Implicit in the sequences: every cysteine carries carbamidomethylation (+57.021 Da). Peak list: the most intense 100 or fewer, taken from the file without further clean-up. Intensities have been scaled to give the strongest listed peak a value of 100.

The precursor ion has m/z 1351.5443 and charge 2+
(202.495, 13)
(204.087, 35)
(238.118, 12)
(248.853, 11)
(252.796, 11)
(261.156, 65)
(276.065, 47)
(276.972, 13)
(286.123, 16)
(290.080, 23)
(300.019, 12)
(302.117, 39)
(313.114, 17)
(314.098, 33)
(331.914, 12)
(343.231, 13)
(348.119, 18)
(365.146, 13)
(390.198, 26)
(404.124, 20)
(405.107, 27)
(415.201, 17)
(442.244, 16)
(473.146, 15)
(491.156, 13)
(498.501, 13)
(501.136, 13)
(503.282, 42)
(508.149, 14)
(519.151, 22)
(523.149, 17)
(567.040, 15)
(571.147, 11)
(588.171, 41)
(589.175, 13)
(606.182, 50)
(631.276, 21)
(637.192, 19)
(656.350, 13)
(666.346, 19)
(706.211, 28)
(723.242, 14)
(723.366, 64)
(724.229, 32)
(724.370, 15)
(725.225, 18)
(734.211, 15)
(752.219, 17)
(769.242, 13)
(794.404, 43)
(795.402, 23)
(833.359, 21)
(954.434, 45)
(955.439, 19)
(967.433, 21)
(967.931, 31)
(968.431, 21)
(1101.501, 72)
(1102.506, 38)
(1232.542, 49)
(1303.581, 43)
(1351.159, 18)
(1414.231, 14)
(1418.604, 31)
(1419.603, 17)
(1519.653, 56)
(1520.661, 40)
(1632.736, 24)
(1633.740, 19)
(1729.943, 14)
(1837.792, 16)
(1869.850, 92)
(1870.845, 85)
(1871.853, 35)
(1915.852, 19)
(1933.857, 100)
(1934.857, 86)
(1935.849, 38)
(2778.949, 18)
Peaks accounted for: y3 +GGK 261.156; y4 +E 390.198; y5 +L 503.282; y6 +Y 666.346; y7 +G 723.366; y8 +A 794.404; y9 +C 954.434; y10 +F 1101.501; y11 +M 1232.542; y12 +A 1303.581; y13 +D 1418.604; y14 +T 1519.653; y15 +I 1632.736; y18 +PGM[Oxidation] 1933.857; y18 2+ 967.433; b2 +DC 276.065; b3 +E 405.107; b4 +N 519.151; b5 +S 606.182; b6 +Y 769.242; y18-CH4SO 1869.850; y18-H2O 1915.852; b4-H2O 501.136; b5-H2O 588.171; b6-NH3 752.219; a4 491.156; internal CE 290.080; internal PGM[Oxidation] 302.117; internal NSY 365.146; internal CEN 404.124; internal PGM[Oxidation]I 415.201; internal PGM[Oxidation]ITD 631.276; b5-H2O iso1 589.175; y7 iso1 724.370; y8 iso1 795.402; y9 iso1 955.439; y18 2+ iso1 967.931; y18 2+ iso2 968.431; y10 iso1 1102.506; y13 iso1 1419.603; y14 iso1 1520.661; y15 iso1 1633.740; y18-CH4SO iso1 1870.845; y18-CH4SO iso2 1871.853; y18 iso1 1934.857; y18 iso2 1935.849
Assignment: DCENSYPGM[Oxidation]ITDAMFCAGYLEGGK (0.98)
PTMs: oxidation on M9
Formula: C113H168N28O41S4
Bonds covered: 18 of 23
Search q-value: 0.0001
Measured neutral mass: 2701.074 Da
Residues the ladder does not order: D1-C2, P7-M9, G22-K24

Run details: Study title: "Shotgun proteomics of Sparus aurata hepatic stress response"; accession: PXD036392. Sample species: Sparus aurata. Experimental condition: material: liver; trial: net handling; time: 45 days. Digestion of the proteins employed trypsin. For these measurements the instrument was Q Exactive.